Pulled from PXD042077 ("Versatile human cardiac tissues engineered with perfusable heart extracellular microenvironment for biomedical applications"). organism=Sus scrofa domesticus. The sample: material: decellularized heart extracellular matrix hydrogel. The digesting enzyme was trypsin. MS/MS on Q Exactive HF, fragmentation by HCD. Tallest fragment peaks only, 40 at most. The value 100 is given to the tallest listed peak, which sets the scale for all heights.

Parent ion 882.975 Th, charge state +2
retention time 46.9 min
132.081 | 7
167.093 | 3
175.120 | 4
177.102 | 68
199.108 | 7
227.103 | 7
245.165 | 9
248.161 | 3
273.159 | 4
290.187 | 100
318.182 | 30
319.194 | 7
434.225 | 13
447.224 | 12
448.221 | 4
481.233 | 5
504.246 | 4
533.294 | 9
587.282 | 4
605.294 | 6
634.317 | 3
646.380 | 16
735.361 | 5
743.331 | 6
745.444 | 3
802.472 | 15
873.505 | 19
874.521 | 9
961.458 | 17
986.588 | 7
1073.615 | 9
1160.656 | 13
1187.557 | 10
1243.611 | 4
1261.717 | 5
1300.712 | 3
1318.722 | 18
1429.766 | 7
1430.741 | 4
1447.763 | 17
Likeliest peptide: (cam)-FLEGTSSIAGVLVDATK (50%)
Precursor neutral mass: 1763.935 Da
Annotated peaks: a1 (177.102), y2 (248.161), a2 (290.187), b2 (318.182), y3 (319.194), y4 (434.225), b3 (447.224), b4 (504.246), y5 (533.294), b5-H2O (587.282), b5 (605.294), y6 (646.380), y7 (745.444), y8 (802.472), y9 (873.505), y10 (986.588), y11 (1073.615), y12 (1160.656), y14-H2O (1300.712), y14 (1318.722), y15-H2O (1429.766), y15-NH3 (1430.741), y15 (1447.763)